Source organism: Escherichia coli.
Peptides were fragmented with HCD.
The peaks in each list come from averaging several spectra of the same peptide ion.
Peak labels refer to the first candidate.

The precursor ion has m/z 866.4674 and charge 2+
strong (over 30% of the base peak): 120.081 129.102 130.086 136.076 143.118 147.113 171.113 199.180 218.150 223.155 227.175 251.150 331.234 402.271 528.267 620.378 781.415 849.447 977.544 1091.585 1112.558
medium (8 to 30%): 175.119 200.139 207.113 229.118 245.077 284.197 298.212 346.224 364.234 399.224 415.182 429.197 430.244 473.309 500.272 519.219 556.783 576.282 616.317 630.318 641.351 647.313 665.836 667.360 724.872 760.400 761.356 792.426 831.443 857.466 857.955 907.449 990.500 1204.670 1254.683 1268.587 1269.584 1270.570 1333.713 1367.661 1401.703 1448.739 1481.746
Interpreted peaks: y1 +K (147.113); y2 +A (218.150); y3 +L (331.234); y4 +A (402.271); y5 +A (473.309); y6 +F (620.378); y8 +GD (792.426); y9 +G (849.447); y10 +K (977.544); y11 +N (1091.585); y12 +L (1204.670); y13 +E (1333.713); y13^2 (667.360); y14 +D (1448.739); y14^2 (724.872); y15^2 +L (781.415); b2 +AV (171.113); b3 +L (284.197); b4 +D (399.224); b5 +E (528.267); b6 +L (641.351); b11 (1112.558); b11^2 (556.783); b12^2 +F (630.318); b13^2 +A (665.836); b14 +A (1401.703); y1-H2O (129.102); y1-NH3 (130.086); y2-H2O (200.139); y9-H2O (831.443); a2 (143.118); a5 (500.272); precursor-H2O^2 (857.466); precursor-NH3^2 (857.955); internal LD (229.118); internal DE (245.077); F immonium (120.081)
Shortlist:
- AVLDELNKGGDFAALAK | secure, 99%
Modifications: none
Formula: C77H126N20O25
Monoisotopic mass: 1730.9203 Da
Cleavages seen: 14 of 16
Protein: Periplasmic chaperone PpiD (ppiD, P0ADY1)
Protein positions: 284-300